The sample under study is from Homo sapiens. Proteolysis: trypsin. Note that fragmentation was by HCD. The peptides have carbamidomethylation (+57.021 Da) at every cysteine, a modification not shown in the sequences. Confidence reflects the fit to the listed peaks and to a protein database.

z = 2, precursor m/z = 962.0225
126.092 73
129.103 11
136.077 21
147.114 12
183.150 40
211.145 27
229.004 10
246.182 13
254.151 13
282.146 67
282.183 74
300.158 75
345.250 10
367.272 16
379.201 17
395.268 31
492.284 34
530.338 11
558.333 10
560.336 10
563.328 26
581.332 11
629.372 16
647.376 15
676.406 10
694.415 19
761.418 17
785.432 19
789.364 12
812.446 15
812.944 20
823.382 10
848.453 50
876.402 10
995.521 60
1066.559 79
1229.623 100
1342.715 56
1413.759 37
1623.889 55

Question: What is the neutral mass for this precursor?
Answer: From (m/z − 1.00728) × 2 we get 1922.030 Da.

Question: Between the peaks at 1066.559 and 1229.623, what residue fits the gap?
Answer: The gap amounts to 163.064; the matching residue is tyrosine (Y) at residue mass 163.063.

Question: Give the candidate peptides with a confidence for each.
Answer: (ac)-EKPLALYAFSNSSQVVK
ID confidence: fairly high, 95%
Alternatives: EK(ac)PLALYAFSNSSQVVK [very low, 5%]
Too few site-determining ions to place the modification firmly.

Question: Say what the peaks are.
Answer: y1 147.114 | y2 246.182 | y3 345.250 | y6 647.376 | y7 761.418 | y8 848.453 | y9 995.521 | y10 1066.559 | y11 1229.623 | y12 1342.715 | y15 1623.889 | y15 2+ 812.446 | b2 300.158 | b5 581.332 | b6 694.415 | y1-H2O 129.103 | b2-H2O 282.146 | b3-H2O 379.201 | b4-H2O 492.284 | b5-H2O 563.328 | b6-H2O 676.406 | PL-CO internal 183.150 | PL internal 211.145 | PLA internal 282.183 | PLAL internal 395.268 | PLALY internal 558.333 | PLALYA internal 629.372 | Imm-Y 136.077 | y15 2+ isotope 812.944